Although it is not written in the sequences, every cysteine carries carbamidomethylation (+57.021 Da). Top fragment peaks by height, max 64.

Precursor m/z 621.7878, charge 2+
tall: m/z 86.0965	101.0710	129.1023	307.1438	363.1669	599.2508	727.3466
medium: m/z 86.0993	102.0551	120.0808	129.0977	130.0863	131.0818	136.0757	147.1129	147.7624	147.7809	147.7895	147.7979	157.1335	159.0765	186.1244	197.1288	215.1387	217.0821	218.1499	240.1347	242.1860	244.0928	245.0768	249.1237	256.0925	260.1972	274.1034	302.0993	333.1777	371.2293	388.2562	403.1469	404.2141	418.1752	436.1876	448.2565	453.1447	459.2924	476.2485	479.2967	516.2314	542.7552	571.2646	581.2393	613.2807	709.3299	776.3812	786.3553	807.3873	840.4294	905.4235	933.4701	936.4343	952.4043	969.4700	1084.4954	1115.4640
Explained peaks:
| m/z | ion |
|---|---|
| 147.1129 | y1 +K |
| 218.1499 | y2 +A |
| 1084.4954 | y10 |
| 542.7552 | y10^2+ |
| 159.0765 | b2 +SA |
| 363.1669 | b4 +GF |
| 476.2485 | b5 +L |
| 129.1023 | y1-H2O |
| 130.0863 | y1-NH3 |
| 131.0818 | a2 |
| 448.2565 | a5 |
| 613.2807 | precursor-NH3^2+ |
| 86.0965 | immonium L/I |
| 102.0551 | immonium E |
| 120.0808 | immonium F |
Peptide call: SAGFLEGM[Oxidation]ESAK
Probability: 0.99
Elemental formula: C52H83N13O20S
Precursor mass error: +1.0 ppm
Explained intensity: 37%
Bond coverage: 5 of 11

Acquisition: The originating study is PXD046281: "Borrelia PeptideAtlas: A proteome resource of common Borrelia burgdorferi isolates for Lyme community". The biological material was derived from Borreliella burgdorferi. Conditions of this sample: run type: fraction series; strain: B31-5A4; extract: total proteome, high pH reversed-phase fractionation; fraction: fraction 5.